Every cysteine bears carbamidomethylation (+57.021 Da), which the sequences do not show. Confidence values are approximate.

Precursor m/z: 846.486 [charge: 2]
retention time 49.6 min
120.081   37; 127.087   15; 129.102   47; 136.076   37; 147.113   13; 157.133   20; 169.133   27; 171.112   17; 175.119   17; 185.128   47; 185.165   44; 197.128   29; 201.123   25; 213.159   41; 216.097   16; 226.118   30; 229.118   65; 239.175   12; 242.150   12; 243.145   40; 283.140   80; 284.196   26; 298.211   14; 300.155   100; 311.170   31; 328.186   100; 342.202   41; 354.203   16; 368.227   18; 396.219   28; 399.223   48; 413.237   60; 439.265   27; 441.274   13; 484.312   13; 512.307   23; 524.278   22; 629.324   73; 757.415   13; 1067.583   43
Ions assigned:
mz,ion
629.324,y6
757.415,y7 +K
1067.583,y10 +PVN
213.159,b2 +VL
328.186,b3 +D
441.274,b4 +L
512.307,b5 +A
216.097,y2-18
185.165,a2
484.312,a5
283.140,internal PGQ
298.211,internal LAI
300.155,internal DLA
311.170,internal PVN
342.202,internal LDL
413.237,internal LDLA
439.265,internal PVNK
524.278,internal PGQLQ
Proposed sequence: VLDLAIPVNKPGQLQS
Match confidence: 90%
PTMs: none; Calculated monoisotopic mass: 1690.9618 Da; Cleavages seen: 7 of 15; Measured neutral mass: 1690.957 Da; Specificity: one end was not made by the enzyme; Stretches of unproven order: V1-L2, P7-N9, P11-S16

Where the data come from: Digested with trypsin. MS2 fragmentation method: HCD.